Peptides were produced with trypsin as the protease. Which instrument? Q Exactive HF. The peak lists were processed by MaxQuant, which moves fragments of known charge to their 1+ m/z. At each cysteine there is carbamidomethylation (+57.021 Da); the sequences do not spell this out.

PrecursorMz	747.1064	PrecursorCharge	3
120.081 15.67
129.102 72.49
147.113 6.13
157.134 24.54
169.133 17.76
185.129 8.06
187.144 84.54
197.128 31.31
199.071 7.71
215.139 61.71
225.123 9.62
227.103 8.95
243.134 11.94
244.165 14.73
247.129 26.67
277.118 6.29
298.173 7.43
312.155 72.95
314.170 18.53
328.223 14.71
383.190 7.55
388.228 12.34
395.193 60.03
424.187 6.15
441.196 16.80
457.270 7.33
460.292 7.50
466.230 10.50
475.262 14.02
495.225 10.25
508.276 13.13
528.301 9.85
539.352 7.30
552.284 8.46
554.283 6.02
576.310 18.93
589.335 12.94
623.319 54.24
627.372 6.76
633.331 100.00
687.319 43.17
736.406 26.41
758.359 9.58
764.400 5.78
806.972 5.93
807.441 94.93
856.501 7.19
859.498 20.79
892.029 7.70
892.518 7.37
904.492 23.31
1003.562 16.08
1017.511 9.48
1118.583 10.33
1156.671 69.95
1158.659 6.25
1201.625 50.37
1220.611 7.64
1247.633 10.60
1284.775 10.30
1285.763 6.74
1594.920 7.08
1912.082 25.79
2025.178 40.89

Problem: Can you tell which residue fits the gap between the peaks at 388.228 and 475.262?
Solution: Observed 87.034, residue mass 87.032, matched to serine (S).

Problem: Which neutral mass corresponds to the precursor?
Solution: First m/z − 1.00728, then × 3: 2238.297 Da.

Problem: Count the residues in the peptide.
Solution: 22 amino acid residues.

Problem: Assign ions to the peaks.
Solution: 187.14 -> a2 | 197.13 -> b2-H2O | 215.14 -> b2 | 298.17 -> internal PTV | 314.17 -> internal LEA | 328.22 -> b3 | 388.23 -> y4 | 457.27 -> b4 | 475.26 -> y5 | 528.30 -> b5 | 576.31 -> y6 | 627.37 -> b6 | 633.33 -> y7 | 806.97 -> y16++ | 856.50 -> y17++ | 859.50 -> y9 | 892.03 -> y18++ | 1156.67 -> y12 | 1284.78 -> y13 | 1594.92 -> y16-H2O | 1912.08 -> y19 | 2025.18 -> y20

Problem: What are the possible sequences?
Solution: TLLEAVQSIKPTVLIGTSGVGR
ID confidence: 99%